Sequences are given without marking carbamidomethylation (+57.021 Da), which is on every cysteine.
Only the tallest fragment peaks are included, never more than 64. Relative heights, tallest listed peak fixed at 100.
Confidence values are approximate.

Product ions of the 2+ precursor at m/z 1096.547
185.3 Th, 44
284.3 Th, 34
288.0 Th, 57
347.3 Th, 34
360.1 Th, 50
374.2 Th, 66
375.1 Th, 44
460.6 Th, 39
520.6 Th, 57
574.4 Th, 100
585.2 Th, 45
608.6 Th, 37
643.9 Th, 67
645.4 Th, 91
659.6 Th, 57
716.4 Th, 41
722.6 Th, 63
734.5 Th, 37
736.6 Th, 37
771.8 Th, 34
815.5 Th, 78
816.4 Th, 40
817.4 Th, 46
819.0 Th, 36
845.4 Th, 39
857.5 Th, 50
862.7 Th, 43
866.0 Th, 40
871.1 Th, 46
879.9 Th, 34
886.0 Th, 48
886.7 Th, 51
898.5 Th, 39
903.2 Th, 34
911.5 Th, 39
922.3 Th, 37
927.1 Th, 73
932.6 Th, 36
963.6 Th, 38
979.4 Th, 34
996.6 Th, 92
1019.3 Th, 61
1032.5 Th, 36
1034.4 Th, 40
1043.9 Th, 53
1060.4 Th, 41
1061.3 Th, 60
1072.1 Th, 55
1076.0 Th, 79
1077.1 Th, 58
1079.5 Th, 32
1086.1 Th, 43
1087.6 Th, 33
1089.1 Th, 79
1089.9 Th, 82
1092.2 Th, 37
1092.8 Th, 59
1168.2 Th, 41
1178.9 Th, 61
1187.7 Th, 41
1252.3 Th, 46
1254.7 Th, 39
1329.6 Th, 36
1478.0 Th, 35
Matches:
1. SVTALDLSQSM[+15.9949]LDAVAAEAQR	strong, 90%
Modifications: oxidation on M11
Elemental formula: C90H154N26O35S
Intensity explained: 14%
Source protein: Methyltransferase type 11 (Mchl_5219, B7KVP6)
Protein positions: 68-88
Stretches of unproven order: S1-D13, A14-V15, A17-E18, A19-R21
Peak annotations: y3 = 374.2, y5 = 574.4, y6 = 645.4, y8 = 815.5, y8+i = 816.4, b9-NH3 = 898.5, p-H2O(2+) = 1087.6

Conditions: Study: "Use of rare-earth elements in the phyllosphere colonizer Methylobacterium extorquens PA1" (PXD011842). Sample species: Methylorubrum extorquens PA1. Sample conditions: strain: PA1; material: bacterial cells. Protease for the digest: trypsin. Instrument = Orbitrap Fusion; fragmentation = HCD. MS2 resolution: low (0.5 m/z tolerance).